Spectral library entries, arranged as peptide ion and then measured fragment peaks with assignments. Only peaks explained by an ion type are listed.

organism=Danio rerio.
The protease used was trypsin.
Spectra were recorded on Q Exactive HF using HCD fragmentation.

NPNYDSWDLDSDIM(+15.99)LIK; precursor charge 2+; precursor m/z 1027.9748
1) 1729.777	291 y14+
2) 1566.740	455 y13+
3) 1451.719	512 y12+
4) 1387.708	207 y12-CH4SO+
5) 1364.666	271 y11+
6) 1178.597	479 y10+
7) 1114.597	231 y10-CH4SO+
8) 1063.576	423 y9+
9) 1019.466	154 precursor-NH3++
10) 999.569	141 y9-CH4SO+
11) 971.456	348 y16++ isotope
12) 970.957	174 y16++
13) 950.484	334 y8+
14) 938.951	112 y16-CH4SO++
15) 886.487	148 y8-CH4SO+
16) 835.463	221 y7+
17) 771.460	147 y7-CH4SO+
18) 674.246	104 b6-NH3+
19) 633.401	277 y5+
20) 604.240	184 b5+
21) 577.223	107 internal PNYDS
22) 520.316	269 y4+
23) 490.197	344 internal PNYD
24) 489.212	218 b4+
25) 472.186	186 b4-NH3+
26) 461.216	123 a4+
27) 456.318	143 y4-CH4SO+
28) 373.282	173 y3+
29) 326.144	245 b3+
30) 309.119	340 b3-NH3+
31) 308.137	138 b3-H2O+
32) 278.116	143 internal NY
33) 260.198	206 y2+
34) 250.119	153 internal NY-CO
35) 212.103	1000 b2+
36) 195.077	237 b2-NH3+
37) 184.109	225 a2+
38) 159.093	192 Imm-W
39) 147.113	381 y1+
40) 136.076	382 Imm-Y
41) 130.087	135 y1-NH3+
42) 129.102	241 y1-H2O+
P(correct): 99%

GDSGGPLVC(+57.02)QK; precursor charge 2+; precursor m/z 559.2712
1) 945.478	164 y9+
2) 858.446	163 y8+
3) 801.428	246 y7+
4) 744.411	512 y6+
5) 647.354	112 y5+
6) 534.271	277 y4+
7) 435.204	354 y3+
8) 401.222	75 y7++
9) 372.708	223 y6++
10) 258.146	108 y2-NH3+
11) 212.104	109 internal GGP
12) 202.083	90 internal SGG
13) 173.056	163 b2+
14) 147.113	474 y1+
15) 145.061	144 a2+
16) 130.087	161 y1-NH3+
17) 129.103	1000 y1-H2O+
P(correct): 99%